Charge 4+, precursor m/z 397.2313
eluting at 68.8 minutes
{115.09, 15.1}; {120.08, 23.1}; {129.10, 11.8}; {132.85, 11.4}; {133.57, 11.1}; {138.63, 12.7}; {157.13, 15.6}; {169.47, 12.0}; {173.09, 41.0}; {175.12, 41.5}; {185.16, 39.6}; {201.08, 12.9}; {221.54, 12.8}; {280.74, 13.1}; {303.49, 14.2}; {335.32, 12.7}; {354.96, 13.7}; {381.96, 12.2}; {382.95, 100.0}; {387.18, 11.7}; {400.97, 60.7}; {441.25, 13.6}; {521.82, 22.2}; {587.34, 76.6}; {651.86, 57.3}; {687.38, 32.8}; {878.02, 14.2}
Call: VIAEMIRDELLKR [90%]
Formula: C69H124N20O20S; Share of listed intensity explained: 38%; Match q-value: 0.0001; Protein: Novel STAND NTPase 5 domain-containing protein (NITMOv2_0746, A0A0K2G995); Protein positions: 611-623; Taxon: Nitrospira moscoviensis
Peak labels: 175.12: y1+ | 185.16: a2+ | 521.82: y8++ | 587.34: y9++ | 651.86: y10++ | 687.38: y11++

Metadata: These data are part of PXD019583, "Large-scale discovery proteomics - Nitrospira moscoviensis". The sample comes from Nitrospira moscoviensis. Digestion was done with trypsin. Mass spectrometer: Q Exactive.